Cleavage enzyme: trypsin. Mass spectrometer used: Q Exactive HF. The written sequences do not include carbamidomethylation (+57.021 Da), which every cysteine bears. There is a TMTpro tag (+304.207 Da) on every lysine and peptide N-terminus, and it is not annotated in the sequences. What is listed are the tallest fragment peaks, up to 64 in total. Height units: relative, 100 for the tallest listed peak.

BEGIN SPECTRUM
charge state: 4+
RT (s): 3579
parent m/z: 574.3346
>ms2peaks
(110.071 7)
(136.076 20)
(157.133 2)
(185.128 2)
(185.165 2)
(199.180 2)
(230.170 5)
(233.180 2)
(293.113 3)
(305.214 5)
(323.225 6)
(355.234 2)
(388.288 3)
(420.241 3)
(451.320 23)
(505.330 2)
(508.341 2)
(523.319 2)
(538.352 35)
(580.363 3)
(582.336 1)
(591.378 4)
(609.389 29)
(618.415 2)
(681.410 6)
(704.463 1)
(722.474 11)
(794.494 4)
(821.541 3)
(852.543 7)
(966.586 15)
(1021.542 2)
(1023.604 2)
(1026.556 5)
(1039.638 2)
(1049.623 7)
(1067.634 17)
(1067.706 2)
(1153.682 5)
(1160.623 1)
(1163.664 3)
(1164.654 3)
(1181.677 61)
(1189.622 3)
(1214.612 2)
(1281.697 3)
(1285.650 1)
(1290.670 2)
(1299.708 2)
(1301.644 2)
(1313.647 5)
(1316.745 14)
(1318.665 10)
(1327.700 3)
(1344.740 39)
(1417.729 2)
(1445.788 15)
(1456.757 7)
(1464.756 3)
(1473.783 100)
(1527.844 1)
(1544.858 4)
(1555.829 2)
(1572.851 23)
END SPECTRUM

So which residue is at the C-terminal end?
K, that is, lysine.

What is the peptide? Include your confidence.
1. DKNTNYEVLASK (very high, 99%)

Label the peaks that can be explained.
ion	m/z
immonium Y	136.076
int. LA-CO	157.133
int. LA	185.128
int. YE	293.113
whole tag	305.214
b1	420.241
y1	451.320
y2	538.352
b5-H2O(2+)	582.336
y3-H2O	591.378
y3	609.389
y4-H2O	704.463
y4	722.474
y5	821.541
b2	852.543
b3	966.586
a4	1039.638
b4-H2O	1049.623
b4	1067.634
a5	1153.682
b5-H2O	1163.664
b5-NH3	1164.654
b5	1181.677
a6	1316.745
b6	1344.740
a7	1445.788
b7-NH3	1456.757
b7	1473.783
a8	1544.858
b8-NH3	1555.829
b8	1572.851

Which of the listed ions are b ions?
b1, b2, b3, b4, b5, b6, b7 and b8.

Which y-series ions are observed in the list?
y1, y2, y3, y4 and y5.

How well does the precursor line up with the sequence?
The error is -0.3 ppm, given a calculated m/z of 574.3348.

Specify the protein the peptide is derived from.
Diacylglycerol kinase (Dgke, A0A096UWG9), residues 199 to 210; the same sequence is also encoded elsewhere (other genes: 1).